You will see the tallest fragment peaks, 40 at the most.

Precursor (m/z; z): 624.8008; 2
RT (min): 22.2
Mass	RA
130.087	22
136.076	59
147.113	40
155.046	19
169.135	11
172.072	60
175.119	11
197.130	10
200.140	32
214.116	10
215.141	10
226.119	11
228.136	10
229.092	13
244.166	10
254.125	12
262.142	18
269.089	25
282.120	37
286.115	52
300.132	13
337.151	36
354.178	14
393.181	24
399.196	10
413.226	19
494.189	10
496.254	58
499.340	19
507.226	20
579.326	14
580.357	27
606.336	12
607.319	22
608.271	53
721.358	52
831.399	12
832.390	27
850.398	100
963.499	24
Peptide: GNNIEITNMDK [confident]
PTMs: none; Monoisotopic mass: 1247.5816 Da; Matched intensity: 60%; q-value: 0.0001; Observed mass: 1247.587 Da
Identified fragments: y1-NH3 130.087, y1 147.113, b2-NH3 155.046, b2 172.072, int IT-H2O 197.130, int NI-CO 200.140, int IT 215.141, int NI 228.136, int NN 229.092, y2 262.142, b3-NH3 269.089, b3 286.115, y3 393.181, b4 399.196, y4 507.226, y5 608.271, y6 721.358, y7-H2O 832.390, y7 850.398, y8 963.499

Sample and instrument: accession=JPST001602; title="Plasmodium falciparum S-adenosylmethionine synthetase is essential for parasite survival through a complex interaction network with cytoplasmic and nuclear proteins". Digest: trypsin. Fragment ions were generated by HCD.